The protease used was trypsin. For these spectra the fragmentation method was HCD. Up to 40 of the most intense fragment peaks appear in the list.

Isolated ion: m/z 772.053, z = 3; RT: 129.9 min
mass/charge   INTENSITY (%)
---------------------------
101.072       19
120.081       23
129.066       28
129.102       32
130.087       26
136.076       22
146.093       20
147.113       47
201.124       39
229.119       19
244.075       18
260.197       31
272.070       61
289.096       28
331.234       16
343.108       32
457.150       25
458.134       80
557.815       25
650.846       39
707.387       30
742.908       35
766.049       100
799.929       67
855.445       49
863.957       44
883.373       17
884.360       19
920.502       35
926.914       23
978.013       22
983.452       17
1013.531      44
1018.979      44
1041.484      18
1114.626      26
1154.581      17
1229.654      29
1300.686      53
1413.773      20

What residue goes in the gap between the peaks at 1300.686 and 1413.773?
The difference is 113.087, which corresponds to leucine or isoleucine (L/I), residue mass 113.084.

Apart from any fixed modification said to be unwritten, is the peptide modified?
Yes. Modification entry: carbamidomethylation on C2 and deamidation on N4.

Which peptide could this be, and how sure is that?
QC[Carbamidomethyl]AN[Deamidated]LQNAIADAEQRGELALK (99%)

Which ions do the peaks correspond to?
mz,ion
147.113,y1
260.197,y2
331.234,y3
1114.626,y10
557.815,y10^2+
1229.654,y11
1300.686,y12
650.846,y12^2+
1413.773,y13
707.387,y13^2+
742.908,y14^2+
799.929,y15^2+
863.957,y16^2+
920.502,y17^2+
978.013,y18^2+
1013.531,y19^2+
289.096,b2
129.102,y1-H2O
130.087,y1-NH3
855.445,y16-NH3^2+
272.070,b2-NH3
343.108,b3-NH3
457.150,b4-H2O
458.134,b4-NH3
883.373,b8-H2O
884.360,b8-NH3
926.914,b17-H2O^2+
983.452,b18-H2O^2+
1018.979,b19-H2O^2+
101.072,a1
766.049,parent-H2O^3+
201.124,int. N[Deamidated]L-CO
229.119,int. N[Deamidated]L

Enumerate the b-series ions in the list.
b2.